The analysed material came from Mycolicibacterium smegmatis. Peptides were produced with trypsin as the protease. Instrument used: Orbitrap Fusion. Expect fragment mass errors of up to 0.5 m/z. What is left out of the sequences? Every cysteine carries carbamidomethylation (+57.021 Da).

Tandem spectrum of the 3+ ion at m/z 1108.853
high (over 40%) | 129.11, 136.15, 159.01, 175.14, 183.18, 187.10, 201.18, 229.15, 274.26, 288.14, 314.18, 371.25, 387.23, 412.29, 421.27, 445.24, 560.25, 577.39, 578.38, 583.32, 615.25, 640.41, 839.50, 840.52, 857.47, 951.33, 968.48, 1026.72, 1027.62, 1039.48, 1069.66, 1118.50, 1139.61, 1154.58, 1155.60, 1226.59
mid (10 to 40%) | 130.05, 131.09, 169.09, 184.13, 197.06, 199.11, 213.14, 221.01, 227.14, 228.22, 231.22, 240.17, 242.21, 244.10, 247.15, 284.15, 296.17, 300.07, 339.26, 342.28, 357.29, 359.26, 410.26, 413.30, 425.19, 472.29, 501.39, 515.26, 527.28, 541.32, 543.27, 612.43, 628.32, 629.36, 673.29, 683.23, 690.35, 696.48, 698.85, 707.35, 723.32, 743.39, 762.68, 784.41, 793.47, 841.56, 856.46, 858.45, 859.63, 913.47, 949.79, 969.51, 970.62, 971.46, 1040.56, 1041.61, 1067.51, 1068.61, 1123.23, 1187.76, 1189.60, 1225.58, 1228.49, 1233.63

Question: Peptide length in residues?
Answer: The peptide has 30 residues.

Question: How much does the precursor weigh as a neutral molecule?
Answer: Result 3323.537 Da; calc: (m/z − 1.00728) × 3.

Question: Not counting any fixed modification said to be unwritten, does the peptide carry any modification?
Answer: None.

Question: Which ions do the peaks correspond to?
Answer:
imm Y	136.15
b2	159.01
y1	175.14
y2	274.26
b3	288.14
b4	387.23
y3	421.27
a5	472.29
y5	577.39
b6	615.25
b7	743.39
b15-H2O^2	784.41
b15^2	793.47
y7	839.50
y7+i	840.52
b8	856.46
b9	913.47
y8	968.48
y8+i	969.51
y9	1039.48
y9+i	1040.56
y10	1154.58
y11	1225.58

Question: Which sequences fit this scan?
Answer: SAEVLDKLGLPTDMDYMGYADAEFDGVFVR
ID confidence: 0.99

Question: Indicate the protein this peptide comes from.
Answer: Aminomethyltransferase (gcvT, I7GD70), residues 154 to 183.

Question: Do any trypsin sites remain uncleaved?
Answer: Yes; the enzyme missed 1, after K7.

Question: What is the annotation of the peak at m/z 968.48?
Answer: You are looking at y8 at m/z 968.48, which corresponds to the last 8 residues (EFDGVFVR), charge 1+.

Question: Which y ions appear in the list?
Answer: y1, y2, y3, y5, y7, y8, y9, y10 and y11.